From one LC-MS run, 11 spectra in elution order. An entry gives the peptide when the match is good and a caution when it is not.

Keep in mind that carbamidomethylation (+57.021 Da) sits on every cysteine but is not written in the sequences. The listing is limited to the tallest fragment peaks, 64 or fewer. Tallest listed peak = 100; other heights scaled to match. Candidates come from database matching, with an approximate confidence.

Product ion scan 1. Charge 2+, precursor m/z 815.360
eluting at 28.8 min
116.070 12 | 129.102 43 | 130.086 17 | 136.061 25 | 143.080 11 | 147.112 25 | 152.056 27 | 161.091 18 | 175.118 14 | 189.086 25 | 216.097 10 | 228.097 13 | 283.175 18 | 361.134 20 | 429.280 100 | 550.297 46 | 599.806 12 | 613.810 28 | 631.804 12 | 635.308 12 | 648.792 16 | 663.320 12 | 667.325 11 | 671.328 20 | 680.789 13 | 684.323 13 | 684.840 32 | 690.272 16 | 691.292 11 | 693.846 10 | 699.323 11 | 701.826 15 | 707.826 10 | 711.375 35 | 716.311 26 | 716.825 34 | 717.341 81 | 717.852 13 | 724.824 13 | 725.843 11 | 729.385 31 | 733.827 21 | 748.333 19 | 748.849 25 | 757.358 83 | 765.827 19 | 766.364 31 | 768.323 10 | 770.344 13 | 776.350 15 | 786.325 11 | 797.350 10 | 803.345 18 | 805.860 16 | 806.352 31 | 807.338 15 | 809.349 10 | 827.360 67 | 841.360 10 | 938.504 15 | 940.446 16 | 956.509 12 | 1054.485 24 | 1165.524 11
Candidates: {"STGDSQNLGSSS(ph)PGKK": "90%", "STGDSQNLGSS(ph)SPGKK": "5%"}
Same sequence; the site is what is uncertain.
Mods: phosphorylation on S12
Formula: C61H105N20O30P
Taxon: Rattus norvegicus
Measured neutral mass: 1628.705 Da
Assignments for the leading candidate: 129.102 [y1-H2O], 130.086 [y1-NH3], 147.112 [y1], 161.091 [a2], 189.086 [b2], 228.097 [b3-H2O], 283.175 [PGK internal], 361.134 [b4], 429.280 [y4], 690.272 [b7], 729.385 [y8-H3PO4], 766.364 [p-H3PO4^2], 770.344 [y7], 786.325 [b8-NH3], 803.345 [b8], 806.352 [p-H2O^2], 809.349 [y8-H2O], 827.360 [y8], 940.446 [y9], 956.509 [y10-H3PO4], 1054.485 [y10], 1165.524 [y11-NH3]

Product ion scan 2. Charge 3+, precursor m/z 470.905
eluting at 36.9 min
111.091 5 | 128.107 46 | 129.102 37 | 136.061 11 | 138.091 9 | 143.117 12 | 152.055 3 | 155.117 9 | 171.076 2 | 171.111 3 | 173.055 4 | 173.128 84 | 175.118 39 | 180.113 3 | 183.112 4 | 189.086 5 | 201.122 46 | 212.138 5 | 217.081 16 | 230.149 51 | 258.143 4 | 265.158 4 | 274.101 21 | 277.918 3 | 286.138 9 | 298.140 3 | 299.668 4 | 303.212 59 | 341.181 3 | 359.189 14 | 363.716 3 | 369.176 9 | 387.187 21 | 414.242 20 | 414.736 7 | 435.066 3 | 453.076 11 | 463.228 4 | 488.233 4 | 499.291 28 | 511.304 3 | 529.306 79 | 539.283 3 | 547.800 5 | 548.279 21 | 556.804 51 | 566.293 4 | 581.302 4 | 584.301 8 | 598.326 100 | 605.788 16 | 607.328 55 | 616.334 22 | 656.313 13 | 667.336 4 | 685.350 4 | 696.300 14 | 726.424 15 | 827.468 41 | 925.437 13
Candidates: {"VTDGITKS(ph)PEKR": "99%"}
Mods: phosphorylation on S8
Formula: C56H100N17O23P
Taxon: Rattus norvegicus
Measured neutral mass: 1409.693 Da
Assignments: 143.117 [GI-CO internal], 171.111 [GI internal], 173.055 [DG internal], 173.128 [a2], 175.118 [y1], 183.112 [b2-H2O], 189.086 [TD-CO internal], 201.122 [b2], 212.138 [TK-H2O internal], 217.081 [TD internal], 230.149 [TK internal], 258.143 [EK internal], 265.158 [y4^2], 274.101 [TDG internal], 286.138 [DGI internal], 298.140 [b3-H2O], 299.668 [y5-H3PO4^2], 303.212 [y2], 363.716 [y6-H3PO4^2], 387.187 [TDGI internal], 414.242 [y3-H2O], 463.228 [y7^2], 499.291 [y9-H3PO4^2], 511.304 [y4-H2O], 529.306 [y4], 548.279 [y9^2], 556.804 [y10-H3PO4^2], 598.326 [y5-H3PO4], 605.788 [y10^2], 607.328 [y11-H3PO4^2], 656.313 [y11^2], 696.300 [y5], 726.424 [y6-H3PO4], 827.468 [y7-H3PO4], 925.437 [y7]

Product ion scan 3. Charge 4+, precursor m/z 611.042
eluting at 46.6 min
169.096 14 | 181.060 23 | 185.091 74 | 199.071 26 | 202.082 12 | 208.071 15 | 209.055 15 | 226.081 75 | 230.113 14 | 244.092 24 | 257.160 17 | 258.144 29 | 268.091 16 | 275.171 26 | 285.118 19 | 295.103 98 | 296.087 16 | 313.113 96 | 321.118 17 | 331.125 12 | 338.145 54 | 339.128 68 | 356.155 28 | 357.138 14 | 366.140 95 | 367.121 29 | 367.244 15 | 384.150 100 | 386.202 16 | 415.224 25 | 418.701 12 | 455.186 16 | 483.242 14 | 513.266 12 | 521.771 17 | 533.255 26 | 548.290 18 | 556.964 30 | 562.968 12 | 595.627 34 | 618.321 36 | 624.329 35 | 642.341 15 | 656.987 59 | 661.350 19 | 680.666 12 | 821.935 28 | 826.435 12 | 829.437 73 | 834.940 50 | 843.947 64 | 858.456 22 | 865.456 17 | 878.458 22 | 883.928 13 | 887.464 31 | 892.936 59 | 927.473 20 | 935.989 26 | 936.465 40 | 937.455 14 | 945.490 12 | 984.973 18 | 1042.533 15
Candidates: {"ENSAAPSPIRPHSTS(ph)PAKEEQK": "60%", "ENSAAPSPIRPHS(ph)TSPAKEEQK": "15%", "ENSAAPSPIRPHST(ph)SPAKEEQK": "10%"}
Same sequence; the site is what is uncertain.
Taxon: Rattus norvegicus
Measured neutral mass: 2440.139 Da
Assignments for the leading candidate: 169.096 [AP internal], 185.091 [PS internal], 202.082 [NS internal], 226.081 [b2-H2O], 230.113 [SAA internal], 244.092 [b2], 257.160 [y2-H2O], 258.144 [y2-NH3], 275.171 [y2], 313.113 [b3-H2O], 331.125 [b3], 367.244 [PIR internal], 384.150 [b4-H2O], 386.202 [y3-H2O], 415.224 [y7^2], 455.186 [b5-H2O], 533.255 [y4], 595.627 [y15^3], 656.987 [y17^3], 661.350 [y5], 680.666 [y18^3], 829.437 [y7], 843.947 [y15-H3PO4^2], 883.928 [y15-H2O^2], 887.464 [y16-H3PO4^2], 892.936 [y15^2], 935.989 [y17-H3PO4^2], 984.973 [y17^2]

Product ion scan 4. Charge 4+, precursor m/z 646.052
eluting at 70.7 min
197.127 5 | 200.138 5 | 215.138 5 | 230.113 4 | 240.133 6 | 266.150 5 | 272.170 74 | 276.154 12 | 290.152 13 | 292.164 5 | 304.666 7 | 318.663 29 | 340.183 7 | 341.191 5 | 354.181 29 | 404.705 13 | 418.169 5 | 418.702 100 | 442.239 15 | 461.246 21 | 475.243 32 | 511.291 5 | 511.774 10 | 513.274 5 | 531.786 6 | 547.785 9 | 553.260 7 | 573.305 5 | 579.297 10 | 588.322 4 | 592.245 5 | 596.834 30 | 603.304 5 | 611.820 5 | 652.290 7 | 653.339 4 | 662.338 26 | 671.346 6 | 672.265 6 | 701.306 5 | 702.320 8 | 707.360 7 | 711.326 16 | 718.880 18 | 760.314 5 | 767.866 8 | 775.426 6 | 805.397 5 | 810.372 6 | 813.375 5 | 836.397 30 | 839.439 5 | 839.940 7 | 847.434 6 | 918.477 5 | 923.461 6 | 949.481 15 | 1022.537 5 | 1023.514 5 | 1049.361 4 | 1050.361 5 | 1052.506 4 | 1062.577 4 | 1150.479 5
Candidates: {"ARVDHGAEIITQS(ph)PSRSSVAS(ph)PR": "45%", "ARVDHGAEIIT(ph)QSPSRSSVAS(ph)PR": "15%", "ARVDHGAEIITQSPS(ph)RSSVAS(ph)PR": "15%", "ARVDHGAEIITQSPSRS(ph)SVAS(ph)PR": "10%"}
Same sequence; the site is what is uncertain.
Taxon: Rattus norvegicus
Measured neutral mass: 2580.179 Da
Assignments for the leading candidate: 197.127 [IT-H2O internal], 215.138 [IT internal], 230.113 [TQ internal], 272.170 [y2], 290.152 [b5^2], 318.663 [b6^2], 341.191 [y3-H3PO4], 354.181 [b7^2], 418.702 [b8^2], 442.239 [b4], 475.243 [b9^2], 511.291 [y5-H3PO4], 513.274 [y10-H3PO4^2], 531.786 [b10^2], 553.260 [y10-H2O^2], 573.305 [b11-H2O^2], 579.297 [b5], 592.245 [y5-NH3], 707.360 [b7], 711.326 [y13-H3PO4^2], 760.314 [y13^2], 767.866 [y14-H3PO4^2], 836.397 [b8], 949.481 [b9]

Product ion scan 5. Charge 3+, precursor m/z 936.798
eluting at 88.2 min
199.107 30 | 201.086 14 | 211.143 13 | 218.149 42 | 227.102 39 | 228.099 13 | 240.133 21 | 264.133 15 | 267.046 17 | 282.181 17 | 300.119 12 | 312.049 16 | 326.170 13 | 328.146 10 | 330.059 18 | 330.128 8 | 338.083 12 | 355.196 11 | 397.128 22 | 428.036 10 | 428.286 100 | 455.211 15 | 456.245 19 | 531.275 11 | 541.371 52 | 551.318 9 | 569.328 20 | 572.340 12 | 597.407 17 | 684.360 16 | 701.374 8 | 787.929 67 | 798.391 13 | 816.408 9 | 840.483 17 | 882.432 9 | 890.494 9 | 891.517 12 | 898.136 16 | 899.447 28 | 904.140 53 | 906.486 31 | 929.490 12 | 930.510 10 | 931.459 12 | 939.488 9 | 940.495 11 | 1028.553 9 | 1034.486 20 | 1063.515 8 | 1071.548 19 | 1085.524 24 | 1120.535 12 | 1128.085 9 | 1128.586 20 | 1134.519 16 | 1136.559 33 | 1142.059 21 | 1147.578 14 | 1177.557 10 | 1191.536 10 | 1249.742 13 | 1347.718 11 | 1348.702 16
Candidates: {"TPEKLDNTPAS(ph)PPRSPAEPSDIPIAK": "90%"}
Mods: phosphorylation on S11
Formula: C119H195N32O44P
Taxon: Rattus norvegicus
Measured neutral mass: 2807.372 Da
Assignments: 199.107 [b2], 201.086 [AE internal], 211.143 [IP internal], 218.149 [y2], 227.102 [PE internal], 282.181 [PIA internal], 300.119 [PSD internal], 326.170 [DIP internal], 328.146 [b3], 355.196 [PEK internal], 428.286 [y4], 456.245 [b4], 541.371 [y5], 551.318 [b5-H2O], 569.328 [b5], 684.360 [b6], 787.929 [y15^2], 798.391 [b7], 840.483 [y8], 899.447 [b8], 904.140 [p-H3PO4^3], 906.486 [y18-H3PO4^2], 1071.548 [y21-H3PO4^2], 1085.524 [b21-H3PO4^2], 1120.535 [y21^2], 1128.085 [y22-H3PO4^2], 1128.586 [y22-H3PO4^2 M+1], 1134.519 [b21^2], 1136.559 [b11-H3PO4], 1142.059 [b22-H3PO4^2]

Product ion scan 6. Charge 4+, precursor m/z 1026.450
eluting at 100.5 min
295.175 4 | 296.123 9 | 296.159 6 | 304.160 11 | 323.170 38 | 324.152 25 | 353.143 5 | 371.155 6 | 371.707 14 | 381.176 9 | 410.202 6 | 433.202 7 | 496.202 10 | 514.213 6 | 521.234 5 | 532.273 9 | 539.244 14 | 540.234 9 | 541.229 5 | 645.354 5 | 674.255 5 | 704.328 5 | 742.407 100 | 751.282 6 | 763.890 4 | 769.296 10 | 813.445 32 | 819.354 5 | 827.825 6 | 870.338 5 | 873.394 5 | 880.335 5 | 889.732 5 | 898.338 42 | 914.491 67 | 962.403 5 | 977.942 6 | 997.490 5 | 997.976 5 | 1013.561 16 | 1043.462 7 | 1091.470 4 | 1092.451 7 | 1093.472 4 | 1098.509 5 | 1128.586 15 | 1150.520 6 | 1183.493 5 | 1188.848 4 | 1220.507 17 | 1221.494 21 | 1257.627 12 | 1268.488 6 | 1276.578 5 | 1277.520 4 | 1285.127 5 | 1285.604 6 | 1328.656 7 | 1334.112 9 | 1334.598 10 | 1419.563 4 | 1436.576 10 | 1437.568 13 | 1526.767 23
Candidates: {"ESPPQPPADDGSEEPGSETSDAKST(ph)PTAEDVTAPLVEER": "40%", "ESPPQPPADDGSEEPGSETSDAKS(ph)TPTAEDVTAPLVEER": "25%", "ESPPQPPADDGSEEPGSETS(ph)DAKSTPTAEDVTAPLVEER": "15%", "another sequence or form": "20%"}
Same sequence; the site is what is uncertain.
Taxon: Rattus norvegicus
Measured neutral mass: 4101.771 Da
Assignments for the leading candidate: 296.123 [b3-H2O], 304.160 [y2], 323.170 [PPQ internal], 371.155 [EPGS internal], 371.707 [y6^2], 381.176 [PPAD internal], 410.202 [SPPQ internal], 433.202 [y3], 496.202 [PPADD internal], 514.213 [PTAED internal], 521.234 [b5-H2O], 532.273 [y4], 539.244 [b5], 645.354 [y5], 742.407 [y6], 763.890 [y14^2], 813.445 [y7], 889.732 [y25^3], 914.491 [y8], 1013.561 [y9], 1091.470 [b11], 1098.509 [y20^2], 1128.586 [y10], 1188.848 [y34^3], 1257.627 [y11], 1276.578 [y24-H2O^2], 1285.127 [y25-H3PO4^2], 1328.656 [y12], 1334.112 [y25^2], 1419.563 [b14-NH3], 1436.576 [b14], 1437.568 [b14 M+1], 1526.767 [y14]

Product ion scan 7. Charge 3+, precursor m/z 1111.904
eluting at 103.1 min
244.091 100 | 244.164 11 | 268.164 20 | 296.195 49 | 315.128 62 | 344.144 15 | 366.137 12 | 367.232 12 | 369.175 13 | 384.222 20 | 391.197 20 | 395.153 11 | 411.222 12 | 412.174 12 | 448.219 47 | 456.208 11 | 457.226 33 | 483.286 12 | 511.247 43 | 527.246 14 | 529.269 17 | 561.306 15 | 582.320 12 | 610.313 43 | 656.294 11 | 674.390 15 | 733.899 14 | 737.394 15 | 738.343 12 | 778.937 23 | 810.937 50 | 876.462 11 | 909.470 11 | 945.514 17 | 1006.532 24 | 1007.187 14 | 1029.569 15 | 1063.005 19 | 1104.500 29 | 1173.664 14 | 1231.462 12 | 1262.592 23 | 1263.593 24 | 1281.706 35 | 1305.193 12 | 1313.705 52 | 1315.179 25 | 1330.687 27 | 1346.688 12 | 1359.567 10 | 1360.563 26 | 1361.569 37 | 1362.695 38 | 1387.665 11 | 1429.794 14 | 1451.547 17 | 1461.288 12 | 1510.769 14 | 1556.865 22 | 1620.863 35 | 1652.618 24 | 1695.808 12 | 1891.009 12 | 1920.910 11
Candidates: {"DQAPVVPGSLKGQS(ph)PTAPGPPKDQGAVLLGPM(ox)K": "65%", "DQAPVVPGS(ph)LKGQSPTAPGPPKDQGAVLLGPM(ox)K": "25%"}
Same sequence; the site is what is uncertain.
Taxon: Rattus norvegicus
Measured neutral mass: 3332.690 Da
Assignments for the leading candidate: 244.091 [b2], 268.164 [APV internal], 296.195 [PVV internal], 315.128 [b3], 367.232 [APVV internal], 384.222 [y4-CH4SO], 391.197 [y3], 395.153 [b4-NH3], 412.174 [b4], 448.219 [y4], 483.286 [PGSLK internal], 511.247 [b5], 561.306 [y5], 582.320 [a6], 610.313 [b6], 674.390 [y6], 733.899 [y14^2], 778.937 [y16-CH4SO^2], 810.937 [y16^2], 945.514 [y19^2], 1007.187 [y30^3], 1029.569 [y10], 1313.705 [y27-H3PO4^2], 1330.687 [y27-CH4SO^2], 1346.688 [b14-H3PO4], 1362.695 [y27^2], 1461.288 [y30-H3PO4^2], 1556.865 [y16-CH4SO], 1620.863 [y16], 1695.808 [b17-H2O]

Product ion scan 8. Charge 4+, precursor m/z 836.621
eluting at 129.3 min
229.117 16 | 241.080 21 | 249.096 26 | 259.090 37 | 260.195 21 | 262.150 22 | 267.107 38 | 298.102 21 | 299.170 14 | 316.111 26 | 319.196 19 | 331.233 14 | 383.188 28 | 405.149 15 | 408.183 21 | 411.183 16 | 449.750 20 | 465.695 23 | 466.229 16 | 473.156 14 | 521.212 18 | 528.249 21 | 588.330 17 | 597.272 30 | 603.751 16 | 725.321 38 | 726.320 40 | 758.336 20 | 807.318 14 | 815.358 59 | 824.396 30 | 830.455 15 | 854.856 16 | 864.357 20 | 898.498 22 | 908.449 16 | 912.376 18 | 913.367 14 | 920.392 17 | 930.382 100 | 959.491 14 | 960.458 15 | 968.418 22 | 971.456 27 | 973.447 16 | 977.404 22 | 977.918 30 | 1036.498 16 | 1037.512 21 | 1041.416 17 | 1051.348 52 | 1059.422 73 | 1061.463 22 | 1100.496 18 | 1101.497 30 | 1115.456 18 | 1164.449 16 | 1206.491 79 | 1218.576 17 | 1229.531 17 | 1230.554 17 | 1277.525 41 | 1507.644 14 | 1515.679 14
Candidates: {"EHSS(ph)PSNSGTQHVQGIINLAFEDGTEHESR": "40%", "EHSSPS(ph)NSGTQHVQGIINLAFEDGTEHESR": "15%", "EHS(ph)SPSNSGTQHVQGIINLAFEDGTEHESR": "15%", "EHSSPSNS(ph)GTQHVQGIINLAFEDGTEHESR": "10%", "another sequence or form": "20%"}
Same sequence; the site is what is uncertain.
Measured neutral mass: 3342.455 Da
Assignments for the leading candidate: 249.096 [b2-H2O], 262.150 [y2], 267.107 [b2], 299.170 [QGI internal], 408.183 [y7^2], 465.695 [y8^2], 473.156 [b9-H2O^2], 521.212 [y9-H2O^2], 528.249 [y4], 603.751 [y10^2], 758.336 [y6], 807.318 [b15^2], 815.358 [y7], 854.856 [b16-H2O^2], 912.376 [y8-H2O], 913.367 [y8-NH3], 920.392 [b17^2], 930.382 [y8], 968.418 [b18-H2O^2], 1041.416 [y9-H2O], 1059.422 [y9], 1206.491 [y10], 1277.525 [y11]

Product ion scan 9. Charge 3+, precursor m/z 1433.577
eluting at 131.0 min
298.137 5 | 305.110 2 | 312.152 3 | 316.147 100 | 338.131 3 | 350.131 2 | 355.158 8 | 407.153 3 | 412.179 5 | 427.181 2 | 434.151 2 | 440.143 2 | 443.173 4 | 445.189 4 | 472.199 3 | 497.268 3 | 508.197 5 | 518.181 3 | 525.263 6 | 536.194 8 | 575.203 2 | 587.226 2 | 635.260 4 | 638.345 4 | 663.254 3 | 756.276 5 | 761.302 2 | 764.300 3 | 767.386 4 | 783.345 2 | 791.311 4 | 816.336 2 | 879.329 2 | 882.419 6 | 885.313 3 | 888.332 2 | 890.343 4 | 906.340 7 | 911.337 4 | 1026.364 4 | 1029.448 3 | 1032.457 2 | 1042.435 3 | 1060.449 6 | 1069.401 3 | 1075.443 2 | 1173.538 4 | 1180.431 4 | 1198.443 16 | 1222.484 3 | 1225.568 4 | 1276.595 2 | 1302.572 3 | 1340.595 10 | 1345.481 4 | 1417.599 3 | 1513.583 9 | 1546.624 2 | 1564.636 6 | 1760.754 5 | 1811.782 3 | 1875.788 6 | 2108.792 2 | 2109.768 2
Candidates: {"GEEGYPQEGILEDM(ox)PVDPSSEAYEM(ox)PSEEGYQDYEPEA": "90%"}
Mods: oxidation on M14 and oxidation on M25
Formula: C183H260N40O76S2
Taxon: Rattus norvegicus
Measured neutral mass: 4297.709 Da
Assignments: 298.137 [y3-H2O], 312.152 [PVD internal], 316.147 [y3], 350.131 [EGY internal], 355.158 [PQE internal], 407.153 [YQD internal], 412.179 [PQEG internal], 427.181 [y4-H2O], 440.143 [YEM(ox) internal], 443.173 [PSEE internal], 445.189 [y4], 472.199 [PSSEA internal], 508.197 [a5], 518.181 [b5-H2O], 525.263 [PQEGI internal], 536.194 [b5], 635.260 [PSSEAY internal], 638.345 [PQEGIL internal], 663.254 [PSEEGY internal], 761.302 [b7], 890.343 [b8], 1032.457 [a10], 1042.435 [b10-H2O], 1060.449 [b10], 1173.538 [b11], 1302.572 [b12], 1417.599 [b13], 1513.583 [y13], 1546.624 [b14-H2O], 1564.636 [b14], 1760.754 [b16], 1811.782 [b17-CH4SO], 1875.788 [b17]

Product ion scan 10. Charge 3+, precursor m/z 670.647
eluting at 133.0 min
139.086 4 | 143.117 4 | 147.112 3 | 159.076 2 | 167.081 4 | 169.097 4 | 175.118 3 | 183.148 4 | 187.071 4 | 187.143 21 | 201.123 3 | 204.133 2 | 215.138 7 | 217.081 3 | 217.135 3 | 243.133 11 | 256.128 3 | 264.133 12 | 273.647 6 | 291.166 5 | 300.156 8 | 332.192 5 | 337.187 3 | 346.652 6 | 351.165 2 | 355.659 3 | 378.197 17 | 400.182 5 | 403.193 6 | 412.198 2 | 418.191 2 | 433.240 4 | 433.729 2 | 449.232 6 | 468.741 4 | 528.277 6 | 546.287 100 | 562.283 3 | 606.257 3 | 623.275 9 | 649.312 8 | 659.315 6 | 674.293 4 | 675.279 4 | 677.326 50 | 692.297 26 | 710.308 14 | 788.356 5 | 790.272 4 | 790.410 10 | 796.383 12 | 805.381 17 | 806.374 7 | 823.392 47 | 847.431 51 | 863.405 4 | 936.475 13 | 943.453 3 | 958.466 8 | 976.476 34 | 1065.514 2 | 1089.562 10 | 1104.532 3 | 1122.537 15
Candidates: {"S(ph)PPSGSQSLLEGIMPASGSK": "98%"}
Mods: phosphorylation on S1
Formula: C81H137N22O33PS
Taxon: Rattus norvegicus
Measured neutral mass: 2008.919 Da
Assignments: 147.112 [y1], 159.076 [AS internal], 167.081 [b2-H3PO4], 169.097 [PA internal], 187.071 [EG internal], 201.123 [SL internal], 215.138 [LE-CO internal], 243.133 [LE internal], 256.128 [PAS internal], 264.133 [b3-H3PO4], 273.647 [y6^2], 291.166 [y3], 300.156 [LEG internal], 351.165 [b4-H3PO4], 378.197 [y4], 400.182 [PASGS internal], 449.232 [y5], 528.277 [y6-H2O], 546.287 [y6], 623.275 [b7-H3PO4], 659.315 [y7-H2O], 677.326 [y7], 710.308 [b8-H3PO4], 790.272 [b8-H2O], 790.410 [y8], 823.392 [b9-H3PO4], 847.431 [y9], 936.475 [b10-H3PO4], 958.466 [y10-H2O], 976.476 [y10], 1065.514 [b11-H3PO4], 1089.562 [y11], 1122.537 [b12-H3PO4]

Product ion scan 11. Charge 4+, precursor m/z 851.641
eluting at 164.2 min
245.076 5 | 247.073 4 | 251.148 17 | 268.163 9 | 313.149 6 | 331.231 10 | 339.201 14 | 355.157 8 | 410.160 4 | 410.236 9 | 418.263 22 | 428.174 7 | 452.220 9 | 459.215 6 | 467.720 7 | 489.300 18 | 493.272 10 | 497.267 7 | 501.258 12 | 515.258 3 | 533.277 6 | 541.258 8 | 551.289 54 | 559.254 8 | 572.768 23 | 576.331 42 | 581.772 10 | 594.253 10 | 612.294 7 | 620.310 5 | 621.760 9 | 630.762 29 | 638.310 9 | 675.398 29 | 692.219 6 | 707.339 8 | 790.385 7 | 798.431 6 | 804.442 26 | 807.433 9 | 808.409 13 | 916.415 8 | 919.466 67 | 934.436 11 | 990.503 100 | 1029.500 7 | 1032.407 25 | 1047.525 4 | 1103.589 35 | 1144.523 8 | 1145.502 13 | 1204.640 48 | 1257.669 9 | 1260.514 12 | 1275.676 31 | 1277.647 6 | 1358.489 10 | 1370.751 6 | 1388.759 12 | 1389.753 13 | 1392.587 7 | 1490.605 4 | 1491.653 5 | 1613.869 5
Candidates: {"HLSNVSS(ph)TGS(ph)IDMVDSPQLATLADEVSASLAK": "35%", "HLSNVSS(ph)T(ph)GSIDMVDSPQLATLADEVSASLAK": "25%", "HLSNVSST(ph)GS(ph)IDMVDSPQLATLADEVSASLAK": "15%", "HLSNVS(ph)STGS(ph)IDMVDSPQLATLADEVSASLAK": "10%", "another sequence or form": "15%"}
Same sequence; the site is what is uncertain.
Measured neutral mass: 3402.535 Da
Assignments for the leading candidate: 245.076 [DE internal], 247.073 [DM internal], 251.148 [b2], 313.149 [SPQ internal], 331.231 [y3], 339.201 [PQL internal], 410.236 [PQLA internal], 418.263 [y4], 428.174 [DSPQ internal], 452.220 [b4], 489.300 [y5], 533.277 [b5-H2O], 551.289 [b5], 576.331 [y6], 620.310 [b6-H2O], 630.762 [b12-H3PO4^2], 675.398 [y7], 707.339 [b7-H3PO4], 798.431 [y16-H2O^2], 804.442 [y8], 807.433 [y16^2], 919.466 [y9], 990.503 [y10], 1032.407 [b10-H3PO4], 1103.589 [y11], 1145.502 [b11-H3PO4], 1204.640 [y12], 1257.669 [y13-H2O], 1260.514 [b12-H3PO4], 1275.676 [y13], 1358.489 [b12], 1370.751 [y14-H2O], 1388.759 [y14], 1389.753 [y14 M+1], 1490.605 [b14-H3PO4], 1613.869 [y16]

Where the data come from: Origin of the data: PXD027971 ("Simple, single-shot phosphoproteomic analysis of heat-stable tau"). Species listed for the study: Macaca mulatta and Rattus norvegicus. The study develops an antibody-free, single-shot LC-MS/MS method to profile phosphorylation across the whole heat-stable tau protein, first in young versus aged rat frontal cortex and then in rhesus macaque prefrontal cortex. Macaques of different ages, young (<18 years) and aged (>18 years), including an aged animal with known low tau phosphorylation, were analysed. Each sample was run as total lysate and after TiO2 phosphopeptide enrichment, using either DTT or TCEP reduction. For digestion, trypsin was used. Note that the instrument was Q Exactive.